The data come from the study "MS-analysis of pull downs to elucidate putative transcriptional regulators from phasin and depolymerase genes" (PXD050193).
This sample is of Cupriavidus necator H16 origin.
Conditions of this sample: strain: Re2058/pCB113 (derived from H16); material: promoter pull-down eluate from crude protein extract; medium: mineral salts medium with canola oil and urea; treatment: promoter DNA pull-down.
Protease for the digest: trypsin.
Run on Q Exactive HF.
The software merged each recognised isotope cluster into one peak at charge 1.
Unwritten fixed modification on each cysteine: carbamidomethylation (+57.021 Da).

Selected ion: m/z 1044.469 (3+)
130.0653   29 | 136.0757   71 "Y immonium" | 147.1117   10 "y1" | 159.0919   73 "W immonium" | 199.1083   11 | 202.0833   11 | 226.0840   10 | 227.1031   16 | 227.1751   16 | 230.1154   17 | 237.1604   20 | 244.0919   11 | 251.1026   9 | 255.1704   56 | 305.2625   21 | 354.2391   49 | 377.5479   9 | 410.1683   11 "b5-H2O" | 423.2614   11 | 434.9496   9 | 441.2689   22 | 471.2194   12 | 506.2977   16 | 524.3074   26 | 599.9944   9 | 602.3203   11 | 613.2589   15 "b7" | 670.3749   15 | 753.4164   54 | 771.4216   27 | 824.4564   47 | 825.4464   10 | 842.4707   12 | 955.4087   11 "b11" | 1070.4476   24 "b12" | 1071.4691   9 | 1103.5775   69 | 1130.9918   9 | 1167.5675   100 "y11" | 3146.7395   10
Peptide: DPGSAANGGDLDWANSSSYVPEFSAAM[Oxidation]TGLK (tentative)